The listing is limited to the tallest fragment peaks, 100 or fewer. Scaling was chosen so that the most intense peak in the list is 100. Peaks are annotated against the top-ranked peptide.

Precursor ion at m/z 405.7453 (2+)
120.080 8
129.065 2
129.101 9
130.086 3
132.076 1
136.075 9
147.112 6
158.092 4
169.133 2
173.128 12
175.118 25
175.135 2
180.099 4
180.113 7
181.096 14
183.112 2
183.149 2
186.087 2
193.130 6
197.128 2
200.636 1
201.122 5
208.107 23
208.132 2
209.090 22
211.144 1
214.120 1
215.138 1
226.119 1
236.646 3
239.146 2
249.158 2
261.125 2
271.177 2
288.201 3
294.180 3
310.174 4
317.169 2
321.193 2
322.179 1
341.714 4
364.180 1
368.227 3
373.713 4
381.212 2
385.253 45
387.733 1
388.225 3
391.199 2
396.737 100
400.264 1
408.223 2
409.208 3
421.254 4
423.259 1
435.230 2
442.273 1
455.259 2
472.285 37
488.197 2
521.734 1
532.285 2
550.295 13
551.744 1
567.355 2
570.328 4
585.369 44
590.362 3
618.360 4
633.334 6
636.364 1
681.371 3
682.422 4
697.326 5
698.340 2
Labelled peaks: 175.118: y1, 288.201: y2, 385.253: y3, 472.285: y4, 236.646: y4++, 585.369: y5, 682.422: y6, 341.714: y6++, 226.119: b2, 636.364: b6, 158.092: y1-NH3, 271.177: y2-NH3, 368.227: y3-NH3, 455.259: y4-NH3, 567.355: y5-H2O, 208.107: b2-H2O, 209.090: b2-NH3, 321.193: b3-H2O, 408.223: b4-H2O, 409.208: b4-NH3, 618.360: b6-H2O, 396.737: precursor-H2O++, 173.128: LS-CO internal, 183.112: LS-H2O internal, 183.149: PL-CO internal, 201.122: LS internal, 211.144: PL internal
Possible sequences:
- QPLSPLR | confident, 99%
Elemental formula: C36H63N11O10
Calculated mass: 809.4759 Da
Error: +0.1 ppm
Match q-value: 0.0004
From protein: Kinetochore-associated protein rod-1 (rod-1, Q20849)
Taxon: Caenorhabditis elegans
Neutral mass: 809.476 Da
Order taken from the database: none

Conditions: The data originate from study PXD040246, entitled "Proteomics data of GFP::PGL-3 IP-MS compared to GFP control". Sample source (organism): Caenorhabditis elegans. The sample was digested using trypsin. Instrument: Orbitrap Exploris 480; fragmentation: HCD.